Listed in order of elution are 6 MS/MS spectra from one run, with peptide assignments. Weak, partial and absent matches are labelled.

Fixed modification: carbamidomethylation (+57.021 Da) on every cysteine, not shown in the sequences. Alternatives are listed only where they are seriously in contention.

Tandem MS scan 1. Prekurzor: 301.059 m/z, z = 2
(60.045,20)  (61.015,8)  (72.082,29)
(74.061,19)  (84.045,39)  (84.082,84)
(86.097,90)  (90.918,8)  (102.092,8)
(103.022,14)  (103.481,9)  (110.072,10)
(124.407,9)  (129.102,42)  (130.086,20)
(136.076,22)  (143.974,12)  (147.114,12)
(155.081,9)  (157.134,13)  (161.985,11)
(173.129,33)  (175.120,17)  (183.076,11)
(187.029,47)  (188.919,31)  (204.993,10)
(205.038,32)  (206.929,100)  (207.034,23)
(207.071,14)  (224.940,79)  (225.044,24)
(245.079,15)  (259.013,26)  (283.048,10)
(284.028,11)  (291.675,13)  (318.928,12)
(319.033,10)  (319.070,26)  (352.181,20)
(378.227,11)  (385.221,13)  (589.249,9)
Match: not identified
Precursor neutral mass: 600.103 Da

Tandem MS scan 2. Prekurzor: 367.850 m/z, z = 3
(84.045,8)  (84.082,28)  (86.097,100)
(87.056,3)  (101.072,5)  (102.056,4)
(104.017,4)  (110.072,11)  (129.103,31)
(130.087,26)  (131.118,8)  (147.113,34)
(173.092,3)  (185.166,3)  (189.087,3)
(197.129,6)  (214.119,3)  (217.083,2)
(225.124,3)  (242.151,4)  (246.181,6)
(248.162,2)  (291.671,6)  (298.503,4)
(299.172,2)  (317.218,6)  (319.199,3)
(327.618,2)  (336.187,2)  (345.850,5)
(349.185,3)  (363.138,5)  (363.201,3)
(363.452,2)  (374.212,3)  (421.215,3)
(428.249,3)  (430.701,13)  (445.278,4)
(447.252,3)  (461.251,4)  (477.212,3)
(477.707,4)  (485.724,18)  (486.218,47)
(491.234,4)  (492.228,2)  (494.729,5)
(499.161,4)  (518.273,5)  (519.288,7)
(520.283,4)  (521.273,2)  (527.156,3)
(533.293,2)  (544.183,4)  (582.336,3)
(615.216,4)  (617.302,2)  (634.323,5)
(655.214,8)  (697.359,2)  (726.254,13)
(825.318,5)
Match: unassigned
Precursor neutral mass: 1100.528 Da

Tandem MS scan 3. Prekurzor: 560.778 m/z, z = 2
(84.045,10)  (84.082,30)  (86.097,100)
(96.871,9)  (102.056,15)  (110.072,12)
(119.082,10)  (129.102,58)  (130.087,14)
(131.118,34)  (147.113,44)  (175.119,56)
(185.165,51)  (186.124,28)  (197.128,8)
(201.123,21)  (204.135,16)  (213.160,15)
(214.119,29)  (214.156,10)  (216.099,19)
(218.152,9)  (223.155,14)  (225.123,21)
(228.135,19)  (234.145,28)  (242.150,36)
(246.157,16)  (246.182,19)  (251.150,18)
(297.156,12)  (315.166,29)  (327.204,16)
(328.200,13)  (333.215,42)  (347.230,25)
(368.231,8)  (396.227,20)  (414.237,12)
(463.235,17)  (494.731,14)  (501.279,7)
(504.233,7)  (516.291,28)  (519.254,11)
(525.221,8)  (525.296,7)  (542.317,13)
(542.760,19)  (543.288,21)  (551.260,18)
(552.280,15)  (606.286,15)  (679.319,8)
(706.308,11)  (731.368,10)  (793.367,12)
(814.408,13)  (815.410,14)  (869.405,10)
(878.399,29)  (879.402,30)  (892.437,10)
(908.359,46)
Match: LQGSM[Oxidation]SPTQR
Confidence in the match: 50%
Runners-up: EVVNTTTDNK (confidence 25%)
Precursor neutral mass: 1119.541 Da
What each peak is under the best match:
| m/z | ion |
|---|---|
| 175.119 | y1 |
| 501.279 | y4 |
| 879.402 | y8 |
| 504.233 | y9^2+ |
| 242.150 | b2 |
| 225.123 | b2-NH3 |
| 214.156 | a2 |
| 84.045 | imm. Q-NH3 |
| 86.097 | imm. L/I |

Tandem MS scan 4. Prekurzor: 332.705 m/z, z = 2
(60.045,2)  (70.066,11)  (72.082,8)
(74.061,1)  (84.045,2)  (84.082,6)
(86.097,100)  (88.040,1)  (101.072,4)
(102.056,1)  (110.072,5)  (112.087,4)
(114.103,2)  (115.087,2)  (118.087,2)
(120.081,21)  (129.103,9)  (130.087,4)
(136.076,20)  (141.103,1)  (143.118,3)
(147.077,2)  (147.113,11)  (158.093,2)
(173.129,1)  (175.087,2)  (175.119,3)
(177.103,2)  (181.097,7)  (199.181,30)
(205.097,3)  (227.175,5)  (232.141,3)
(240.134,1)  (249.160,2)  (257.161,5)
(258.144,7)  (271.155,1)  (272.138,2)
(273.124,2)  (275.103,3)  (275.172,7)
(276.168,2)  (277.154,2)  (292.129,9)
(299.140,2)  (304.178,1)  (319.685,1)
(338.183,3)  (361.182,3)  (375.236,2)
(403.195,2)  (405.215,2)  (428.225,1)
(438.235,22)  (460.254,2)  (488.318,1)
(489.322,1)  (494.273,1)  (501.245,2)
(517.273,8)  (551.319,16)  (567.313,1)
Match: unknown
Precursor neutral mass: 663.395 Da

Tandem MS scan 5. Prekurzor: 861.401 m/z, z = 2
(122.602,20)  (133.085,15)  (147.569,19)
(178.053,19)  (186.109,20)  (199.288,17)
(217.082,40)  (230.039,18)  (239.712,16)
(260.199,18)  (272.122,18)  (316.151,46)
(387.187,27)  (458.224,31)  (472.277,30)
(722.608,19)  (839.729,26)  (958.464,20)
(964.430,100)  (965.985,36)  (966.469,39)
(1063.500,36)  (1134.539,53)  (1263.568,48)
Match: SEVAAEAVCAM[Oxidation]NPDLK as its M+1 isotope
Confidence in the match: 90%
Precursor neutral mass: 1720.787 Da (M+1 peak)
Order not shown by the fragments: S1-E2, C9-N12, P13-D14, L15-K16
What each peak is:
| m/z | ion |
|---|---|
| 260.199 | y2 |
| 472.277 | y4 |
| 964.430 | y8 |
| 1063.500 | y9 |
| 1134.539 | y10 |
| 1263.568 | y11 |
| 217.082 | b2 |
| 316.151 | b3 |
| 387.187 | b4 |
| 458.224 | b5 |

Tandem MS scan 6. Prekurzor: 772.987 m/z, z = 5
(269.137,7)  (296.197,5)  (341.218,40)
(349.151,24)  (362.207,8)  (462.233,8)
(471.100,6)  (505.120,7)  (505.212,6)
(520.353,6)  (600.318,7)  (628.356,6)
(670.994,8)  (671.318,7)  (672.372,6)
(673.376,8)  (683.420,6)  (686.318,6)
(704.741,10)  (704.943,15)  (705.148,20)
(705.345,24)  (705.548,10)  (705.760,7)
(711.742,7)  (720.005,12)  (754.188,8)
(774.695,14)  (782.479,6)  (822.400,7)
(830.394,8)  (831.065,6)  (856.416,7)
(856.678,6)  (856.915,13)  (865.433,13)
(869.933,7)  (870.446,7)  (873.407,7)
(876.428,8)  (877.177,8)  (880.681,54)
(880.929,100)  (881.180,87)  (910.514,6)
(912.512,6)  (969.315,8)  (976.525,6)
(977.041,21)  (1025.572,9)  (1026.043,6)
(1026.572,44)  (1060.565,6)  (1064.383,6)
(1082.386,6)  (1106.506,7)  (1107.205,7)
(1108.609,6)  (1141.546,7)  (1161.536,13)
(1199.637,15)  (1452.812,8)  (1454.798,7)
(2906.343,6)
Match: none found
Precursor neutral mass: 3859.899 Da

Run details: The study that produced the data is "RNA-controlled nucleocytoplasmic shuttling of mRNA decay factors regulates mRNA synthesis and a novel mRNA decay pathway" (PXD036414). Biological source: Saccharomyces cerevisiae. Conditions of this sample: treatment: anti-FLAG pull-down (bait Xrn1-FLAG); extract: SDS-PAGE in-gel tryptic digest. The proteins had been digested by trypsin. Peptides were fragmented with HCD and the spectra were recorded on Q Exactive.